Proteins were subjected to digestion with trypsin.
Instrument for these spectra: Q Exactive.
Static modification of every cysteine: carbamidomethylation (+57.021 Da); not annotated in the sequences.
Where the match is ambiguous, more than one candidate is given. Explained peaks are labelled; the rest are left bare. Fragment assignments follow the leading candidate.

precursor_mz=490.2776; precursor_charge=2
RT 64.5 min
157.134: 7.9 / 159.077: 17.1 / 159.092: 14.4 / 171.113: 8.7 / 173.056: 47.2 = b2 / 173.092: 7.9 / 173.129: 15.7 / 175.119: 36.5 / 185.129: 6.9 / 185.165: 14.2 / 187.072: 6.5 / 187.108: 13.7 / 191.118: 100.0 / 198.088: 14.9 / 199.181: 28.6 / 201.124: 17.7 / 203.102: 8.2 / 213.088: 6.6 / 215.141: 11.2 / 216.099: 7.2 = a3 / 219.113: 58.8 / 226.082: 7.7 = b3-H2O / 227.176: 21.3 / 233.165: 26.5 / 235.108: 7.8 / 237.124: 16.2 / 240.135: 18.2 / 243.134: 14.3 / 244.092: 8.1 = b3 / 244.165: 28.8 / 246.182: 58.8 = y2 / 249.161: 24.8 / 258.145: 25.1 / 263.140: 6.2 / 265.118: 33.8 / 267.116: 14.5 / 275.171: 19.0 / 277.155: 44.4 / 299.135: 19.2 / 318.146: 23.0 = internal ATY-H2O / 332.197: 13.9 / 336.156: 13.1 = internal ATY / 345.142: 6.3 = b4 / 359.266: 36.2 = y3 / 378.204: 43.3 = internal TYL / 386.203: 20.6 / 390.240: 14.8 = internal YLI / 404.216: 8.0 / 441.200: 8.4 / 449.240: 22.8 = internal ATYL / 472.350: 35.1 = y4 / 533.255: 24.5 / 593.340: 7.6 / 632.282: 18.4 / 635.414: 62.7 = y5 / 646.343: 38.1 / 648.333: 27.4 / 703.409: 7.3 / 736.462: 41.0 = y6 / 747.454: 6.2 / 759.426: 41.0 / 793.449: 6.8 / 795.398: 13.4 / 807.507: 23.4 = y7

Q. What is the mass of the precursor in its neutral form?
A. 978.541 Da. Working: subtract the proton mass 1.00728 from the m/z, then multiply by 2.

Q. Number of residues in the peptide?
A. Residue count: 9.

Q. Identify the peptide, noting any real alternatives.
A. GDATYLIVK
How sure: confident, 99%

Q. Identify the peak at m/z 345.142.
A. The peak at m/z 345.142 comes from b4, that is, the first 4 residues (GDAT), charge 1+.